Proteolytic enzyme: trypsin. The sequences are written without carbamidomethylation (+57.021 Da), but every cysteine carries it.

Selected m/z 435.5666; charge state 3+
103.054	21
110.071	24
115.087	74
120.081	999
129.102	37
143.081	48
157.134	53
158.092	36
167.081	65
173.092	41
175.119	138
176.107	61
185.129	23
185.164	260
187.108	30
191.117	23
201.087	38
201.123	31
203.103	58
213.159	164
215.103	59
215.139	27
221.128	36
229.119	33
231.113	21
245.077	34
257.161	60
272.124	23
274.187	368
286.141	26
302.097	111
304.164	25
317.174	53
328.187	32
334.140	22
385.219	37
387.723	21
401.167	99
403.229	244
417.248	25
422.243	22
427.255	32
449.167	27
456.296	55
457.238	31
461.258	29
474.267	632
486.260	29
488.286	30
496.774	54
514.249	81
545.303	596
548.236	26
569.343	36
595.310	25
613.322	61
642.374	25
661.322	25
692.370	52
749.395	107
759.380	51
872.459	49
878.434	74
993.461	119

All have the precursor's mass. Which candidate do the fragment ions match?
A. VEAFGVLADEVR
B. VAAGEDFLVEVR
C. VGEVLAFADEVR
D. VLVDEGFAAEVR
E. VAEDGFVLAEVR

Choose D, VLVDEGFAAEVR.

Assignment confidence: very high, 99%
Fragment matches: 175.119 y1, 274.187 y2, 403.229 y3, 474.267 y4, 545.303 y5, 692.370 y6, 749.395 y7, 878.434 y8, 993.461 y9, 213.159 b2, 427.255 b4, 613.322 b6, 158.092 y1-NH3, 257.161 y2-NH3, 385.219 y3-H2O, 457.238 y4-NH3, 595.310 b6-H2O, 185.164 a2, 115.087 internal AA-CO, 143.081 internal AA, 173.092 internal AE-CO, 187.108 internal VD-CO, 201.087 internal AE, 201.123 internal EV-CO, 215.103 internal VD, 229.119 internal EV, 245.077 internal DE, 272.124 internal AAE, 302.097 internal DEG, 328.187 internal LVD, 334.140 internal EGF, 401.167 internal VDEG, 449.167 internal DEGF, 120.081 immonium F